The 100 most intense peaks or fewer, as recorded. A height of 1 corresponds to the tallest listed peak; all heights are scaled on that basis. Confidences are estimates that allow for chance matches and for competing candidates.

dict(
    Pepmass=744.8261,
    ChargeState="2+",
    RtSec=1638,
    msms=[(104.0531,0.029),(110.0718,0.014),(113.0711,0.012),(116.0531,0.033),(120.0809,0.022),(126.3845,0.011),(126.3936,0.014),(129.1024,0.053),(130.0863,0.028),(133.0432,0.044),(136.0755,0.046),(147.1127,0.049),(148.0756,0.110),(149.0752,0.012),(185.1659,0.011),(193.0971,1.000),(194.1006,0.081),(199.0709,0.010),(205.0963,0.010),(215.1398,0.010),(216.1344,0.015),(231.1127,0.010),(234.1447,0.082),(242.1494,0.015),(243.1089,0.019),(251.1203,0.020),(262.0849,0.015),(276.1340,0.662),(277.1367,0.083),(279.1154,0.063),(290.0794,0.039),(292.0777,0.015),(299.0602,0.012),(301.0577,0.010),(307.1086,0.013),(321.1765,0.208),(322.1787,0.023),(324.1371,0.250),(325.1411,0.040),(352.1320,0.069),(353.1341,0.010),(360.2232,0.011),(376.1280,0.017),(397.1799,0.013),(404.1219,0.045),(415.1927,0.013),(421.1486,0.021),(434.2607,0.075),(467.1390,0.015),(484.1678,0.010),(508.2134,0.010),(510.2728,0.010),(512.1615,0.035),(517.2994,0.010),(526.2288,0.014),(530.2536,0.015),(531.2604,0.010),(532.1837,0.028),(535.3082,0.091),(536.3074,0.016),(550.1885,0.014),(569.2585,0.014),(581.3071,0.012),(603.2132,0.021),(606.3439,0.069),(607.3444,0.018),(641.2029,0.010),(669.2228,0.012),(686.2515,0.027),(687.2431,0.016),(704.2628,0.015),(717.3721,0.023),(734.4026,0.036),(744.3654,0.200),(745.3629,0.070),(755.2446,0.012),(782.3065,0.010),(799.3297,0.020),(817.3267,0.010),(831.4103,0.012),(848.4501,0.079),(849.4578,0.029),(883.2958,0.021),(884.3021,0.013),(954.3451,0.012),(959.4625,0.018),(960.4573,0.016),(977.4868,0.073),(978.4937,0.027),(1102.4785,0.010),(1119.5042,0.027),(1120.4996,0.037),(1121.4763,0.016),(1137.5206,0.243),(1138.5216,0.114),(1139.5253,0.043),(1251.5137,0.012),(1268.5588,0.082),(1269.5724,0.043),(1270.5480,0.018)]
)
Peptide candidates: {"(cam)-YMC(cam)ENQATISSK": "80%", "anything else": "20%"}
Fragment ions: 104.0531 [M immonium] | 129.1024 [y(1)-H2O] | 130.0863 [y(1)-NH3] | 133.0432 [C(cam) immonium] | 136.0755 [Y immonium] | 147.1127 [y(1)] | 193.0971 [a(1)] | 194.1006 [a(1) iso1] | 215.1398 [int(TI)] | 216.1344 [y(2)-H2O] | 234.1447 [y(2)] | 243.1089 [int(NQ)] | 262.0849 [int(C(cam)E-CO)] | 290.0794 [int(C(cam)E)] | 292.0777 [int(MC(cam))] | 321.1765 [y(3)] | 322.1787 [y(3) iso1] | 324.1371 [a(2)] | 325.1411 [a(2) iso1] | 352.1320 [b(2)] | 353.1341 [b(2) iso1] | 404.1219 [int(C(cam)EN)] | 415.1927 [int(NQAT)] | 434.2607 [y(4)] | 484.1678 [a(3)] | 512.1615 [b(3)] | 517.2994 [y(5)-H2O] | 532.1837 [int(C(cam)ENQ)] | 535.3082 [y(5)] | 536.3074 [y(5) iso1] | 569.2585 [y(10)^2] | 606.3439 [y(6)] | 607.3444 [y(6) iso1] | 641.2029 [b(4)] | 717.3721 [y(7)-NH3] | 734.4026 [y(7)] | 755.2446 [b(5)] | 848.4501 [y(8)] | 849.4578 [y(8) iso1] | 954.3451 [b(7)] | 977.4868 [y(9)] | 978.4937 [y(9) iso1] | 1119.5042 [y(10)-H2O] | 1120.4996 [y(10)-NH3] | 1137.5206 [y(10)] | 1138.5216 [y(10) iso1] | 1139.5253 [y(10) iso2] | 1268.5588 [y(11)] | 1269.5724 [y(11) iso1]

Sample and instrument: Recorded for this sample: material: liver. The proteins underwent trypsin digestion. Ions fragmented via HCD.